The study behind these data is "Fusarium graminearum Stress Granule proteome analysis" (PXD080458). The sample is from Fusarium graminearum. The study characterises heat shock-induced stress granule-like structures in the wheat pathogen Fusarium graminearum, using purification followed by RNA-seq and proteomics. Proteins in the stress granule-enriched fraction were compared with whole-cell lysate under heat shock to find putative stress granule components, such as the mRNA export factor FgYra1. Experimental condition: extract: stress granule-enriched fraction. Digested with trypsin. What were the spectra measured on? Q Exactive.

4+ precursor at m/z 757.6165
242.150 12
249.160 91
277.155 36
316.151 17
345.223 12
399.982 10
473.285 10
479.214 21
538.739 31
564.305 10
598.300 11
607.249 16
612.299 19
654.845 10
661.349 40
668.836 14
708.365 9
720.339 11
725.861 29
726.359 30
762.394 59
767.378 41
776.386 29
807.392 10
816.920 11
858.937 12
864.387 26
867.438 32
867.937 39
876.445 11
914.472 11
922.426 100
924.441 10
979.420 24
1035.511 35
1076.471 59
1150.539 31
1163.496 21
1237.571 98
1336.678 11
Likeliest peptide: LQTDHIGHTGYINTVTISPDGSLC[Carbamidomethyl]AS[Formyl]GGK
Est. probability: 0.35
Peak identities:
- int YI-28, 249.16
- y11, 1076.47
- b14-18^2+, 767.38
- b16-17^2+, 867.94
- int YI, 277.16
- b16-18^2+, 867.44
- y11^2+, 538.74
- b13^2+ isotope, 726.36
- b14^2+, 776.39
- b13^2+, 725.86
- y9, 864.39
- y10, 979.42
- y12, 1163.50
- b11^2+, 612.30
- y6, 607.25
- b12^2+, 668.84
- b2, 242.15
- b16^2+, 876.45
- b15-18^2+, 816.92
- y7, 720.34
- b12, 1336.68
- b6, 708.37